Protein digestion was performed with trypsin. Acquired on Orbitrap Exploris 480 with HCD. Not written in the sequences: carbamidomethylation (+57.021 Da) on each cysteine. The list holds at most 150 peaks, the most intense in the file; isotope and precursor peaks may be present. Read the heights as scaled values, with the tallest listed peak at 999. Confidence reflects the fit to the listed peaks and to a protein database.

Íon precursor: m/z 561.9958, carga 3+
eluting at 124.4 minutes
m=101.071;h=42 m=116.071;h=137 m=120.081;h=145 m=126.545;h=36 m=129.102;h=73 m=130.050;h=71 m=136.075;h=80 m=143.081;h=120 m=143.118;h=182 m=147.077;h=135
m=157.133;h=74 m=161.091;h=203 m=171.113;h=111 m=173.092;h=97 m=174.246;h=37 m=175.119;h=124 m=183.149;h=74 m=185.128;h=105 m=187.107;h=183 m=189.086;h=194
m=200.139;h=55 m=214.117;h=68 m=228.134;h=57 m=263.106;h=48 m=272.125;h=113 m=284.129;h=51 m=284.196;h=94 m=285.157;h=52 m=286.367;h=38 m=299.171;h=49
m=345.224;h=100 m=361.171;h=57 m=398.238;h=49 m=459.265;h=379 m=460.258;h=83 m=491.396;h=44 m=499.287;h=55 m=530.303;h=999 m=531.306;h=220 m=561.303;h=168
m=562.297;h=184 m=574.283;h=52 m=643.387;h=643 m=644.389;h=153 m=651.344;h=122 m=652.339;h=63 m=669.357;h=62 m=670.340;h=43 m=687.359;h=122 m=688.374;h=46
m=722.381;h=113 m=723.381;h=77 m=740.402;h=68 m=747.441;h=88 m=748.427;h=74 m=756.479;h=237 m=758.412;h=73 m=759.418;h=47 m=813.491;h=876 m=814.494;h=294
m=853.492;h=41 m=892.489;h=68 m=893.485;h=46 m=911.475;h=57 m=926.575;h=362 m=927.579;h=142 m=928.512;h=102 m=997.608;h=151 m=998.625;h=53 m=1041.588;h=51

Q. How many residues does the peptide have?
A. Peptide length = 17 residues.

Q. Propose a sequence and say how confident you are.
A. STTAVNLALGLLANGLR [99%]

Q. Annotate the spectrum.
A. internal AV-CO at 143.118, internal LA-CO at 157.133, a2 at 161.091, internal AV at 171.113, internal TA at 173.092, y1 at 175.119, internal LA at 185.128, b2 at 189.086, internal NL-CO at 200.139, internal VN at 214.117, internal NL at 228.134, b3-H2O at 272.125, internal LGL at 284.196, internal AVN at 285.157, internal NLA at 299.171, y3 at 345.224, b4 at 361.171, internal AVNL at 398.238, y4 at 459.265, y5 at 530.303, y5 M+1 at 531.306, b6 at 574.283, y6 at 643.387, y6 M+1 at 644.389, b7-H2O at 669.357, b7-NH3 at 670.340, b7 at 687.359, y7 at 756.479, b8 at 758.412, b8 M+1 at 759.418, y8 at 813.491, y8 M+1 at 814.494, b10-NH3 at 911.475, y9 at 926.575, y9 M+1 at 927.579, b10 at 928.512, y10 at 997.608, b11 at 1041.588

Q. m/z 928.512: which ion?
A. The ion b10 accounts for m/z 928.512: the first 10 residues (STTAVNLALG), charge 1+.